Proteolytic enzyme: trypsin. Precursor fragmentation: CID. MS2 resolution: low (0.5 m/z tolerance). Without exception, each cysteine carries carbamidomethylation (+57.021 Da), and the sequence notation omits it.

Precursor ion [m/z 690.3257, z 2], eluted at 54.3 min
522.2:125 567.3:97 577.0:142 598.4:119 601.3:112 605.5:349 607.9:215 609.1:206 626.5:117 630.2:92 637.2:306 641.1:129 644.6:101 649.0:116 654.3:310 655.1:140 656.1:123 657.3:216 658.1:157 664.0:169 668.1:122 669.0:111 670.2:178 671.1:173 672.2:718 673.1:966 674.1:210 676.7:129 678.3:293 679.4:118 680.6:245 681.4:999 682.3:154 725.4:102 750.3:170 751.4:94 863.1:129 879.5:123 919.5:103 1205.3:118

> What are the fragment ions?
522.2 y4, 605.5 y10 2+, 630.2 b6, 637.2 y5, 681.4 prec-H2O 2+, 725.4 b7-H2O, 750.3 y6, 751.4 y6 M+1, 879.5 y7, 1205.3 b11

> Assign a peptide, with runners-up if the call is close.
GLTNDEIDEAFR
Probability: 99%

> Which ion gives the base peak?
m/z 681.4 = prec-H2O 2+; the whole peptide after loss of water.

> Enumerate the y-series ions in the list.
y4, y5, y6, y7 and y10.

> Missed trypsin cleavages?
Zero missed sites.

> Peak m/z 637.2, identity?
Ion y5 is the peak at m/z 637.2: the last 5 residues (DEAFR), charge 1+.